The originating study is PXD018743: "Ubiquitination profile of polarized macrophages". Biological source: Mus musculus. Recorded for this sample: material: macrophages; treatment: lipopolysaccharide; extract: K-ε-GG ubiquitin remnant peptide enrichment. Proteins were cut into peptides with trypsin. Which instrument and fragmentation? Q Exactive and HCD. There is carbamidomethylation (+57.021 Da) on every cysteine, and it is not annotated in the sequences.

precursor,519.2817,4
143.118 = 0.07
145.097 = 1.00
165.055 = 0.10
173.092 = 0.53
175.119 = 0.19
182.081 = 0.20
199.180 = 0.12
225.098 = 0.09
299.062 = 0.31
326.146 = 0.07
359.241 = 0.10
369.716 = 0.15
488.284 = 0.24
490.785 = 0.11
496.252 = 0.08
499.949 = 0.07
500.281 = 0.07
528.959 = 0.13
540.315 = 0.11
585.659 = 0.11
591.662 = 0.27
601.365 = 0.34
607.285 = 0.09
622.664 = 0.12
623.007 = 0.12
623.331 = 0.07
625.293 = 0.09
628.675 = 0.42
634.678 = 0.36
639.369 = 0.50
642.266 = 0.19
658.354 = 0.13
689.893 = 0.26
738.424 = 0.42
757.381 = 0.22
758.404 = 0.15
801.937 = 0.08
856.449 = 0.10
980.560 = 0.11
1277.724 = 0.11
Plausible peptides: {"TAEGLSHTPTVK[GG]HLEALR": 0.99}
Molecular formula: C89H148N28O29; Precursor error: +0.5 ppm; Share of listed intensity explained: 65%; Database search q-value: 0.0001; Protein's organism: Mus musculus; Neutral mass: 2073.098 Da; Residues the ladder does not order: G4-L5, S6-H7, P9-T10, A16-L17
Peak annotations: a2 = 145.10; b2 = 173.09; y1 = 175.12; internal SH = 225.10; internal SHT = 326.15; y3 = 359.24; y6++ = 369.72; y4 = 488.28; y7++ = 490.79; y8++ = 540.32; y15+++ = 591.66; y5 = 601.37; y16+++ = 634.68; y10++ = 639.37; y17+++ = 658.35; y11++ = 689.89; y6 = 738.42; y13++ = 801.94; y7 = 980.56; y10 = 1277.72